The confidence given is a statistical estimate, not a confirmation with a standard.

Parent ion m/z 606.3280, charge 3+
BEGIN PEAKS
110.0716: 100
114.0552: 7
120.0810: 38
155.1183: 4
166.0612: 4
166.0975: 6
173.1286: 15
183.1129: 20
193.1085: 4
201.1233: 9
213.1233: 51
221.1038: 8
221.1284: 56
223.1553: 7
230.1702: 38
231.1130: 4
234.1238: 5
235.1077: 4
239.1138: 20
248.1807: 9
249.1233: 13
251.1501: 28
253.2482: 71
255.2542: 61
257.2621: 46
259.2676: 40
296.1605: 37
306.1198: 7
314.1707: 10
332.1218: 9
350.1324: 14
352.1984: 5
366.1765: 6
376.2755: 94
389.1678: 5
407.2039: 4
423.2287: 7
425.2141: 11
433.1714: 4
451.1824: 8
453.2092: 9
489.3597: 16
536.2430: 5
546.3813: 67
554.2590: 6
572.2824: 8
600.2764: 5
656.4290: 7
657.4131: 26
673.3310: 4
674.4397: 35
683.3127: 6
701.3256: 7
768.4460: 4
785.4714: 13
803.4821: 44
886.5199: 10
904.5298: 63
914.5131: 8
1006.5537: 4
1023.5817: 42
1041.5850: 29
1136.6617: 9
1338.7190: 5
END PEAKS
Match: (+42.01)-AVTFSDLHTEQGIK(+229.16) (99%)
PTMs: acetylation on the N-terminus and a TMT 6/10/11-plex tag on K14
Formula: C78[13C]4H130N19[15N]O26
Monoisotopic mass: 1815.9570 Da
Mass error: +2.9 ppm
Cleavages seen: 10 of 13
From protein: Translation elongation factor EF1B beta/delta subunit guanine nucleotide exchange domain-containing protein (KIW84_020638, A0A9D4Y628)
Stretches of unproven order: F4-L7
Explained peaks: y1 (376.28), y2 (489.36), y3 (546.38), y4 (674.44), y5 (803.48), y6 (904.53), y7 (1041.59), b1 (114.06), b2 (213.12), b3 (314.17), y4-H2O (656.43), y4-NH3 (657.41), y5-H2O (785.47), y6-H2O (886.52), y7-H2O (1023.58), y8-H2O (1136.66), y10-H2O (1338.72), b3-H2O (296.16), VT-CO internal (173.13), VT-H2O internal (183.11), VT internal (201.12), HT-H2O internal (221.10), TF-CO internal (221.13), LH-CO internal (223.16), TF-H2O internal (231.11), FS internal (235.11), HT internal (239.11), TF internal (249.12), LH internal (251.15), FSD-H2O internal (332.12), FSD internal (350.13), LHT internal (352.20), DLH internal (366.18), TFSD internal (451.18), SDLH internal (453.21), Imm-H (110.07), Imm-F (120.08), whole tag (230.17)

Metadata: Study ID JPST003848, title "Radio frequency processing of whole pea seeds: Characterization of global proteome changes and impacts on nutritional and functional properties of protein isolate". Sample species: Lathyrus oleraceus subsp. oleraceus. The protease here was trypsin. Tandem mass spectra were obtained on Q Exactive.